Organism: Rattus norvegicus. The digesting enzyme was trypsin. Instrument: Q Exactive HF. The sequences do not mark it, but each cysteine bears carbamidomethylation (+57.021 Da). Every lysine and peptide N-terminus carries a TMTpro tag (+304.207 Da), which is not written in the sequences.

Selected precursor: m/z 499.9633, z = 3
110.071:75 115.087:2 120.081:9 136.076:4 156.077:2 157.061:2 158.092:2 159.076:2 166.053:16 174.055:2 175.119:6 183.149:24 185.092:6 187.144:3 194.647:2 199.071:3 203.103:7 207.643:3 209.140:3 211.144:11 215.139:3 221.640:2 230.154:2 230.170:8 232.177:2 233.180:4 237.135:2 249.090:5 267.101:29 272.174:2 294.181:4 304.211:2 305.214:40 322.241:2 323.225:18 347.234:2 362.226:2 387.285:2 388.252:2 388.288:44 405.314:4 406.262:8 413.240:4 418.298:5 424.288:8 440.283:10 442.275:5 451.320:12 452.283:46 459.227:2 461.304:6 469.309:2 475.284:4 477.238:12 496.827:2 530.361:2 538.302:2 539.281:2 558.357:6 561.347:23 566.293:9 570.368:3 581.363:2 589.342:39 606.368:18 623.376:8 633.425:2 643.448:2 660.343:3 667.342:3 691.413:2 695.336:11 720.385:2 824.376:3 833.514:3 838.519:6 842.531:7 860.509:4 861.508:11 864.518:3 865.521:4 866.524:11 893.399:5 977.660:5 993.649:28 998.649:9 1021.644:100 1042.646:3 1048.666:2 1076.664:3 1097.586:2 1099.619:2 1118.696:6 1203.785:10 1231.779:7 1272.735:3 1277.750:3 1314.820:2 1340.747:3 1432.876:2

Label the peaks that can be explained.
y_1+ +M(+15.99) = 166.053; y_2+ +T = 267.101; y_4+ +PI = 477.238; b_1+ +F = 452.283; b_2+ +H = 589.342; b_3+ +K = 1021.644; b_4+ +P = 1118.696; b_5+ +I = 1231.779; y_2-CH4SO+ = 203.103; y_2-H2O+ = 249.090; y_4-CH4SO+ = 413.240; y_4-H2O+ = 459.227; b_6-H2O+ = 1314.820; a_1+ = 424.288; a_2+ = 561.347; a_3+ = 993.649; a_5+ = 1203.785; internal PI-CO = 183.149; internal IT-CO = 187.144; internal PI = 211.144; internal IT = 215.139; internal KP = 530.361; internal HK = 570.368; internal KPI = 643.448; immonium H = 110.071; immonium F = 120.081; intact tag = 305.214

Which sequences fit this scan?
FHKPITM(+15.99), 99%

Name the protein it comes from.
Ankyrin-3 (Ank3, O70511), residues 1220 to 1226 (other genes whose proteins hold it: 2).

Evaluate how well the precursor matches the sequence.
That is an error of +0.7 ppm, since the calculated m/z is 499.9630.